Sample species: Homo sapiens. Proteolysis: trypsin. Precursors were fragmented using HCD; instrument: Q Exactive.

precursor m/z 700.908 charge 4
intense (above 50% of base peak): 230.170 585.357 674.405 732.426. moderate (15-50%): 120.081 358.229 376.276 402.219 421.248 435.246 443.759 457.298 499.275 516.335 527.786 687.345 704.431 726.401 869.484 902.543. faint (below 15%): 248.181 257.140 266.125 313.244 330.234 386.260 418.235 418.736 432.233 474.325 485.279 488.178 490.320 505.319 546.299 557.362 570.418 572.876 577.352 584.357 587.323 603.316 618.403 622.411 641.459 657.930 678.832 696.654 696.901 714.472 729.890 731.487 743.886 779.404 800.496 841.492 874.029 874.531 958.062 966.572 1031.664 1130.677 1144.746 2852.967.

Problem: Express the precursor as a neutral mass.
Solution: Subtract 1.00728 from the m/z and multiply the result by 4: 2799.603 Da.

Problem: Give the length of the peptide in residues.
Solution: Peptide length = 19 residues.

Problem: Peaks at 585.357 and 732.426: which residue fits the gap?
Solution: The separation is 147.069, consistent with phenylalanine (F) at residue mass 147.068.

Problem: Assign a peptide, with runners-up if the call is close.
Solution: [TMT6plex]-QVQFHQGFGDLAVLK[TMT6plex]PSNK[TMT6plex] (confidence 99%)

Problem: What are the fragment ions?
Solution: 120.081 (imm F), 230.170 (whole tag), 266.125 (HQ internal), 330.234 (a1), 358.229 (b1), 376.276 (y1), 435.246 (b5^2+), 457.298 (b2), 490.320 (y2), 499.275 (b6^2+), 516.335 (y5^2+), 527.786 (b7^2+), 557.362 (a3), 570.418 (VLK[TMT6plex] internal), 572.876 (y6^2+), 577.352 (y3), 585.357 (b3), 622.411 (y7^2+), 641.459 (AVLK[TMT6plex] internal), 657.930 (y8^2+), 674.405 (y4), 678.832 (b10-NH3^2+), 687.345 (b10^2+), 696.654 (p-NH3^4+), 696.901 (p-NH3^4+ isotope), 704.431 (a4), 714.472 (y9^2+), 732.426 (b4), 743.886 (b11^2+), 779.404 (b12^2+), 800.496 (y11^2+), 841.492 (a5), 869.484 (b5), 874.029 (y12^2+), 874.531 (y12^2+ isotope), 902.543 (y13^2+), 958.062 (y14-NH3^2+), 966.572 (y14^2+), 1031.664 (y5), 1144.746 (y6)